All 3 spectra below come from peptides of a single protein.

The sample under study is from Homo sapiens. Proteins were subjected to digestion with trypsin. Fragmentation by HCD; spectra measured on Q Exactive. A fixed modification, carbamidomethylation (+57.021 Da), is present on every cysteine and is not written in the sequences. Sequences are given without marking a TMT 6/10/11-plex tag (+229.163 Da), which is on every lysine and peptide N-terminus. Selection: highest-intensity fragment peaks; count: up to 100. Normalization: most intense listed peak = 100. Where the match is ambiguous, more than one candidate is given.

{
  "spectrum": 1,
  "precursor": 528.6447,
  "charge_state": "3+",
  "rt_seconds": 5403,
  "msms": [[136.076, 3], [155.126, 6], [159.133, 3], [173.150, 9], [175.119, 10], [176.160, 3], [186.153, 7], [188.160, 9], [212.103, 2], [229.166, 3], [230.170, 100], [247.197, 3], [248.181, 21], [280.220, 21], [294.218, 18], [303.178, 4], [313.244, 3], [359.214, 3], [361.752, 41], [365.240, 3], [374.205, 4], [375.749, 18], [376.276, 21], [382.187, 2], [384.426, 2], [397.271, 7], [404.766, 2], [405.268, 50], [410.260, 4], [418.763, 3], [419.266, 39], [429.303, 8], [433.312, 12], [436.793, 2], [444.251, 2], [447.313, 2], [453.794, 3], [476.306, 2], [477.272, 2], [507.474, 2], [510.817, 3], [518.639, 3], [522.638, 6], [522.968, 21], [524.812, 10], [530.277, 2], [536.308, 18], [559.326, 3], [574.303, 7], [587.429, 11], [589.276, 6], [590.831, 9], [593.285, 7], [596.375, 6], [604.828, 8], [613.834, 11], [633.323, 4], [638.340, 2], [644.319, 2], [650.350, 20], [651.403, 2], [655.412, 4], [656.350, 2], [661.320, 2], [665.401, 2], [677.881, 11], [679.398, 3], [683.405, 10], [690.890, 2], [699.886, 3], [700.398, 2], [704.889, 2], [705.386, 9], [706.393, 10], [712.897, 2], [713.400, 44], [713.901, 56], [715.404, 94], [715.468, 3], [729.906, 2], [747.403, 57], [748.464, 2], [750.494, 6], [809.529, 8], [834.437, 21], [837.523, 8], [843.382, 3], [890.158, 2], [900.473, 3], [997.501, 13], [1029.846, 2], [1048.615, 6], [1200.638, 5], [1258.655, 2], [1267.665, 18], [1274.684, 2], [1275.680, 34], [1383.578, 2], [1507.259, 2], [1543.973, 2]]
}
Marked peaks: 376.276 y1 | 536.308 y2 | 650.350 y3 | 747.403 y4 | 374.205 y4^2+ | 834.437 y5 | 997.501 y6 | 587.429 b1 | 294.218 b1^2+ | 750.494 b2 | 375.749 b2^2+ | 837.523 b3 | 419.266 b3^2+ | 1048.615 b5 | 524.812 b5^2+ | 604.828 b6^2+ | 633.323 y3-NH3 | 410.260 b3-H2O^2+ | 809.529 a3 | 522.638 precursor-H2O^3+ | 522.968 precursor-NH3^3+ | 136.076 imm. Y | 230.170 whole tag
Candidate sequences:
* KYSPNCK (very high, 99%)

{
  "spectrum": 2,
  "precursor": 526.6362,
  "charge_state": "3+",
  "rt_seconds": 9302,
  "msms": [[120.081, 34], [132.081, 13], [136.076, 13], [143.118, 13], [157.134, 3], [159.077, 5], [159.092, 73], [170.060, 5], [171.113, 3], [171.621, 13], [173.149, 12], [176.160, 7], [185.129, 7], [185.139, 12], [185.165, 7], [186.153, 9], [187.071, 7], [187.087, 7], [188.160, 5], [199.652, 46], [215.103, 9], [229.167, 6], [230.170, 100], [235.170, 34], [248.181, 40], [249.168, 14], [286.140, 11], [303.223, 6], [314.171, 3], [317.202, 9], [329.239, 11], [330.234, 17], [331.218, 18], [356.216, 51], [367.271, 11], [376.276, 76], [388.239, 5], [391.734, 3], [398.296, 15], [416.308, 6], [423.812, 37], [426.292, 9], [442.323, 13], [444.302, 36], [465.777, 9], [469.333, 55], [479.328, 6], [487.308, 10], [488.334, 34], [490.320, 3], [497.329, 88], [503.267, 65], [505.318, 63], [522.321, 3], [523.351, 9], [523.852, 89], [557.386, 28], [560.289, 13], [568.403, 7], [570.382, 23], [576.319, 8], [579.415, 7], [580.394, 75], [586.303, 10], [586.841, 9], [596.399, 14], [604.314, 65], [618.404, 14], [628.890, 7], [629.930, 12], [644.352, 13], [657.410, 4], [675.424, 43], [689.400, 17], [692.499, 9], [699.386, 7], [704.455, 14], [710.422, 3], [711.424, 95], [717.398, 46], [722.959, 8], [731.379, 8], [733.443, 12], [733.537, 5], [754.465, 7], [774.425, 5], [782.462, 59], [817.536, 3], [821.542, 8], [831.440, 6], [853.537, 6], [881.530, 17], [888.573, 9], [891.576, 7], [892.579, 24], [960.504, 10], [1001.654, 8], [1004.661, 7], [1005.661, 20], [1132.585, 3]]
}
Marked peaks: 376.276 y1 | 505.318 y2 | 618.404 y3 | 675.424 y4 | 317.202 b1 | 388.239 b2 | 503.267 b3 | 604.314 b4 | 717.398 b5 | 960.504 b7 | 487.308 y2-H2O | 657.410 y4-H2O | 586.303 b4-H2O | 699.386 b5-H2O | 576.319 a4 | 689.400 a5 | 159.092 imm. W | 230.170 whole tag
Candidate sequences:
* SADTLWGIQ[Deamidated]K (very high, 99%)

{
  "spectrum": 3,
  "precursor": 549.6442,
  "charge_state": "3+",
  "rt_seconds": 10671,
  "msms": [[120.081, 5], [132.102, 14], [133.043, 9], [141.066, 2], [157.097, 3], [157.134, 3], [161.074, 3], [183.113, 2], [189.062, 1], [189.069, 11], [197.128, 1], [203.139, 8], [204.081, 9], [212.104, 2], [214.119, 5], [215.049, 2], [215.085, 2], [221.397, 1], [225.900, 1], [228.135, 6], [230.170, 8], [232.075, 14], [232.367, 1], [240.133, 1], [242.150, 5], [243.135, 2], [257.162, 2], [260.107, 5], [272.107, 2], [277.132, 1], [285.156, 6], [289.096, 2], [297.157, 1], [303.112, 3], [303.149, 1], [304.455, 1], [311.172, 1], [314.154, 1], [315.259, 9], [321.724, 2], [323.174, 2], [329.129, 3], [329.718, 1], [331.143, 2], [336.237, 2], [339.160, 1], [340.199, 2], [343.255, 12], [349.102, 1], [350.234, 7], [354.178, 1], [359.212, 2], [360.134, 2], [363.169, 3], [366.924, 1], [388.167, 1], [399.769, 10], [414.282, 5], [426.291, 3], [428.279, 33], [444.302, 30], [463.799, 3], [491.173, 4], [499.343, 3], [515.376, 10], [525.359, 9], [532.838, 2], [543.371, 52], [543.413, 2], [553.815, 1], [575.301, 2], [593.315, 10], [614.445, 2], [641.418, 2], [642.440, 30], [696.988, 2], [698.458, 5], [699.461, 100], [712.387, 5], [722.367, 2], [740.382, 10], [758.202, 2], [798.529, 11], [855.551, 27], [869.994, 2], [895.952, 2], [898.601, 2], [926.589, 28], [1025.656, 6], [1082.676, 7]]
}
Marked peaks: 132.102 y1 | 203.139 y2 | 363.169 y3 | 343.255 b1 | 444.302 b2 | 543.371 b3 | 642.440 b4 | 699.461 b5 | 798.529 b6 | 855.551 b7 | 926.589 b8 | 1025.656 b9 | 1082.676 b10 | 426.291 b2-H2O | 525.359 b3-H2O | 315.259 a1 | 515.376 a3 | 614.445 a4 | 157.097 int(VG) | 161.074 int(GM-CO) | 189.069 int(GM) | 204.081 int(AC-CO) | 214.119 int(GVG) | 228.135 int(VGA) | 232.075 int(AC) | 260.107 int(GMA) | 285.156 int(GVGA) | 303.112 int(ACA) | 133.043 imm. C(cam) | 230.170 whole tag
Candidate sequences:
* ITVVGVGAVGMACAI (very high, 99%)

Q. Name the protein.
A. L-lactate dehydrogenase A chain (LDHA, P00338).

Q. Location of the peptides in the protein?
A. ITVVGVGAVGMACAI (23-37), KYSPNCK (126-132), SADTLWGIQK (319-328).

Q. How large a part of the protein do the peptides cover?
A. A total of 32 of 332 residues (10%).